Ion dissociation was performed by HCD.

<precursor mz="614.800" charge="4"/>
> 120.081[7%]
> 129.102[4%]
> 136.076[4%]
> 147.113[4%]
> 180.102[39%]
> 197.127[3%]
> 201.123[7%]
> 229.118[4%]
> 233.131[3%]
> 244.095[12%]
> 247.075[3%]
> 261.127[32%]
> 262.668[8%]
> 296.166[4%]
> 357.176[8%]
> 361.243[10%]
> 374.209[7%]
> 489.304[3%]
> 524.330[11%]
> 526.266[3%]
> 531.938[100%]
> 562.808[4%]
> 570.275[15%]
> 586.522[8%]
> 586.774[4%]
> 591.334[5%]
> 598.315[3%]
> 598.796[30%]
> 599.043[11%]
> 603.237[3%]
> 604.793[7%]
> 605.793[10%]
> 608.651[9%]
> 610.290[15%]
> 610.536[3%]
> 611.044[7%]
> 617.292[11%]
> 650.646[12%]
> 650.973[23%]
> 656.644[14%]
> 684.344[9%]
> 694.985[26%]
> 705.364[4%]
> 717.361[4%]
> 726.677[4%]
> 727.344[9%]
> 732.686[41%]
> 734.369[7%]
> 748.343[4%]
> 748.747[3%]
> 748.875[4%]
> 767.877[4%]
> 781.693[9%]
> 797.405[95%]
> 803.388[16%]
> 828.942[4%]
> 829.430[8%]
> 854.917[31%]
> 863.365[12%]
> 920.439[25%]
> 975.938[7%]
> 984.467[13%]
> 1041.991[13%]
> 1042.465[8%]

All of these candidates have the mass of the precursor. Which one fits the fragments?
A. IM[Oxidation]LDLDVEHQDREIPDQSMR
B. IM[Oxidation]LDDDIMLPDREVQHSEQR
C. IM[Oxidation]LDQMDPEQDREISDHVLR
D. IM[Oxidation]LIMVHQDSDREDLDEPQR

Answer: C

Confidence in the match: 0.90
Explained peaks:
mz,ion
531.938,y13+++
797.405,y13++
732.686,y18+++
261.127,b2
854.917,y14++
598.796,precursor-CH4SO++++
694.985,y17+++
920.439,y15++
570.275,y14+++
610.290,precursor-H2O++++
656.644,y16+++
984.467,y16++
1041.991,y17++
863.365,b7
244.095,internal DQ
524.330,y4
617.292,b5
599.043,precursor-CH4SO++++ isotope
781.693,y19+++
684.344,y11++
262.668,y4++
586.522,y19++++
357.176,internal LDQ
374.209,b3
975.938,y16-NH3++
201.123,internal IS
586.774,y19++++ isotope
748.875,y12++
562.808,y9++
229.118,internal LD
748.343,b6
197.127,b2-CH4SO
233.131,a2
610.536,precursor-NH3++++
247.075,internal MD